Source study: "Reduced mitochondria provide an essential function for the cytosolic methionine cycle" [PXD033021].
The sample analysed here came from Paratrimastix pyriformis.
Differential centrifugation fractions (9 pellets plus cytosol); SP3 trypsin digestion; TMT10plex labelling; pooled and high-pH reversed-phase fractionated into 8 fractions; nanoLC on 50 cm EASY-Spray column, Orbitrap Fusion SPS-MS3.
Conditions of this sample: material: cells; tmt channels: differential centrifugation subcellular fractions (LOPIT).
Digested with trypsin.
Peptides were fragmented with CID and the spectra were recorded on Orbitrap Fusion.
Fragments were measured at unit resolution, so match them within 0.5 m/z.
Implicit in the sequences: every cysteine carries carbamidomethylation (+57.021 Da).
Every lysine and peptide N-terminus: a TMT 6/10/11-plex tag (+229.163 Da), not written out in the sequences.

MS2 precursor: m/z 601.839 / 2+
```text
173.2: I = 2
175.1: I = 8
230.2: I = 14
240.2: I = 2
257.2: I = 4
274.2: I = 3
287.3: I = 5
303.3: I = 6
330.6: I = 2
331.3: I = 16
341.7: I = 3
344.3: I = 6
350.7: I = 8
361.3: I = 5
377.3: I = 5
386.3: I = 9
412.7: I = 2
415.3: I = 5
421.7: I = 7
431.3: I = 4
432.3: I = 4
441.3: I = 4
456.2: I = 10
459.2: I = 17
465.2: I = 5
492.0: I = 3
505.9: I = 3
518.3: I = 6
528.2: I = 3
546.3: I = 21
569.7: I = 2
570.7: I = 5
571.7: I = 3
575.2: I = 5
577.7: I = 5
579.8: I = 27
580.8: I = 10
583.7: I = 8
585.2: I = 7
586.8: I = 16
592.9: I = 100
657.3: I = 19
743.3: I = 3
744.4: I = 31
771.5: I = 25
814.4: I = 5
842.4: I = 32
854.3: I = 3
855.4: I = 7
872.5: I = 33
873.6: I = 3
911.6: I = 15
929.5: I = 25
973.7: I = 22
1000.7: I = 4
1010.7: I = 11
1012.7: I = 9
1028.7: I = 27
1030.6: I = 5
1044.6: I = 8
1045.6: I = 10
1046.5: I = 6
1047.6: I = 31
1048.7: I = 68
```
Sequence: TQSGPAASVR (prob. 0.99)
Intensity explained: 56%; Source protein: DEAD-box ATP-dependent RNA helicase 28 (PAPYR_582, A0ABQ8UTZ3); Measured neutral mass: 1201.663 Da; Stretches of unproven order: G4-A6
Fragment matches:
175.1 y1
257.2 y2-17
274.2 y2
303.3 a1
331.3 b1
344.3 y3-17
361.3 y3
415.3 y4-17
431.3 a2
432.3 y4
441.3 b2-18
459.2 b2
518.3 a3
528.2 b3-18
546.3 b3
575.2 a4
592.9 prec-18^2
657.3 y7
744.4 y8
771.5 b6
842.4 b7
855.4 y9-17
872.5 y9
873.6 y9 M+1
911.6 b8-18
929.5 b8
1010.7 b9-18
1028.7 b9